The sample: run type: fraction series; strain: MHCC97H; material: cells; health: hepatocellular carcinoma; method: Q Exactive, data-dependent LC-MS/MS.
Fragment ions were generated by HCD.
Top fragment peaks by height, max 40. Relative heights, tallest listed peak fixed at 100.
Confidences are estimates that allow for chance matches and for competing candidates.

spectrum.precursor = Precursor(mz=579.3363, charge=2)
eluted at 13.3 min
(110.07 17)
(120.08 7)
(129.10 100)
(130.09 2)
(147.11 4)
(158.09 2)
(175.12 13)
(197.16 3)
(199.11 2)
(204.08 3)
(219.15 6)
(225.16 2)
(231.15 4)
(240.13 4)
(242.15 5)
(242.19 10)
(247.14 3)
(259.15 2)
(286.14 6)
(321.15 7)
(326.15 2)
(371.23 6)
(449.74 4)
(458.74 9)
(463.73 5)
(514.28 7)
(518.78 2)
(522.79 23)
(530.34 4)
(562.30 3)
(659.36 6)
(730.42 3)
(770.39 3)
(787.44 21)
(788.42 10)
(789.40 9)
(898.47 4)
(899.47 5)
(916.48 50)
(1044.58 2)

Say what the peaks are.
m/z 129.10: y1-H2O
m/z 130.09: y1-NH3
m/z 147.11: y1
m/z 225.16: b2-NH3
m/z 242.19: b2
m/z 371.23: b3
m/z 449.74: y8-H2O^2
m/z 458.74: y8^2
m/z 514.28: y9-NH3^2
m/z 522.79: y9^2
m/z 530.34: y4
m/z 730.42: y6
m/z 787.44: y7
m/z 898.47: y8-H2O
m/z 916.48: y8
m/z 1044.58: y9

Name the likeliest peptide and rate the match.
IKEGAENLRK
Chance of being right: 0.99

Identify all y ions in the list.
y1, y4, y6, y7, y8 and y9.

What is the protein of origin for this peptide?
Serine/threonine-protein kinase N2 (PKN2, Q16513), residues 62 to 71.